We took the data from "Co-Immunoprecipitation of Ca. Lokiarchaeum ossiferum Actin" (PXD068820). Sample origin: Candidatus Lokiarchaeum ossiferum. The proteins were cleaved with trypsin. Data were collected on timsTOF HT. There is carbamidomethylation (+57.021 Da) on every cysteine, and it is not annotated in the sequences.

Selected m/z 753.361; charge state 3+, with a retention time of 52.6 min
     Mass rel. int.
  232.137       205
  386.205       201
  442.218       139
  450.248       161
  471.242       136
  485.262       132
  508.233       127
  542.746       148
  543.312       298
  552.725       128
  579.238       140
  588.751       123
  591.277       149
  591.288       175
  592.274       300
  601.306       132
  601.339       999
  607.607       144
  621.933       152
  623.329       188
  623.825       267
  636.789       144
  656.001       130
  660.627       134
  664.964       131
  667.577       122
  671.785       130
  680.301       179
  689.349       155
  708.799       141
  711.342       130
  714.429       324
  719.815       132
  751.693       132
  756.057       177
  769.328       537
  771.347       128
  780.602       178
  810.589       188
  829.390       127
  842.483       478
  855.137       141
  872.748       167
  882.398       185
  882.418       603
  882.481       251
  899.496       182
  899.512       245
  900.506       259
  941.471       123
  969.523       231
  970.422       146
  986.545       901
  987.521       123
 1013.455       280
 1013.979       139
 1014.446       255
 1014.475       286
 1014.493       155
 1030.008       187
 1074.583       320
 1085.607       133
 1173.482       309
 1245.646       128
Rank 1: HLNSMADLMCVSGQIQQIGR (0.99)
Formula: C92H156N30O30S3 | Monoisotopic mass: 2257.0766 Da | Explained intensity: 57% | Protein: DNA-directed RNA polymerase subunit Rpo1C (rpo1C, A0ABY6HP60) | Residues: 318-337 | Organism: Candidatus Lokiarchaeum | Residues whose order the peaks leave open: H1-D7, Q16-I18, G19-R20
Assignments: y2 = 232.14, y5 = 601.34, y6 = 714.43, y7 = 842.48, y8 = 899.51, y8++ = 450.25, y9 = 986.55, y10 = 1085.61, y10++ = 543.31, y11 = 1245.65, y11++ = 623.33, b7 = 769.33, b8 = 882.42, b9 = 1013.46, b10 = 1173.48, b11++ = 636.79, b12++ = 680.30, b13++ = 708.80, b15++ = 829.39, b18++ = 1013.98, y8-NH3 = 882.48, y9-NH3 = 969.52, y9-NH3++ = 485.26, b12-NH3++ = 671.79, int SGQI = 386.21, y11++ isotope = 623.83, b18++ isotope = 1014.48